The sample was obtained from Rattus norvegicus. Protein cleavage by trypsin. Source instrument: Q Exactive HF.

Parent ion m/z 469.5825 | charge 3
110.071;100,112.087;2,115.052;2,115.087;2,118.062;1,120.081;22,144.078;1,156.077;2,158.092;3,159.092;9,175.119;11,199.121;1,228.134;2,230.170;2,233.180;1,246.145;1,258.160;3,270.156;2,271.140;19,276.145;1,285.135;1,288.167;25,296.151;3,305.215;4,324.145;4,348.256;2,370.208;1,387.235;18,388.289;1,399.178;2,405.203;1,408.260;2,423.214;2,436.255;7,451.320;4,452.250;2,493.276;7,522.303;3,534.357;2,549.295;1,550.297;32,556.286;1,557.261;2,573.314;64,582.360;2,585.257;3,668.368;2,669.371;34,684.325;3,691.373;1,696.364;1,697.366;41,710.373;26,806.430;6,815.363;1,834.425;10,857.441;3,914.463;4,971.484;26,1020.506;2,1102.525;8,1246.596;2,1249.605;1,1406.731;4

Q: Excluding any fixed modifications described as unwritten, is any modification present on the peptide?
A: Yes (a TMTpro tag on the N-terminus and oxidation on P8).

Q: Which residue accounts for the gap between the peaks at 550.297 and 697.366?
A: The difference is 147.069, which corresponds to phenylalanine (F), residue mass 147.068.

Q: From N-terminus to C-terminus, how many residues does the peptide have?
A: Residue count: 9.

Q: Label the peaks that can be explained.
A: 175.12 -> y1 +R, 288.17 -> y2 +P[+15.9949], 387.24 -> y3 +V, 573.31 -> y4 +W, 710.37 -> y5 +H, 857.44 -> y6 +F, 914.46 -> y7 +G, 971.48 -> y8 +G, 436.26 -> b1 +[+304.2071]-M, 493.28 -> b2 +G, 550.30 -> b3 +G, 697.37 -> b4 +F, 834.43 -> b5 +H, 1020.51 -> b6 +W, 158.09 -> y1-NH3, 270.16 -> y2-H2O, 271.14 -> y2-NH3, 370.21 -> y3-NH3, 556.29 -> y4-NH3, 408.26 -> a1, 522.30 -> a3, 669.37 -> a4, 806.43 -> a5, 1406.73 -> parent, 285.14 -> int FH, 296.15 -> int HW-CO, 324.15 -> int HW, 399.18 -> int GGFH, 423.21 -> int HWV, 110.07 -> immonium H, 112.09 -> immonium R-NH3, 120.08 -> immonium F, 159.09 -> immonium W, 305.22 -> whole tag

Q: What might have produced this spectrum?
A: [+304.2071]-MGGFHWVP[+15.9949]R (0.90)

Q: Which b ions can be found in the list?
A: b1, b2, b3, b4, b5 and b6.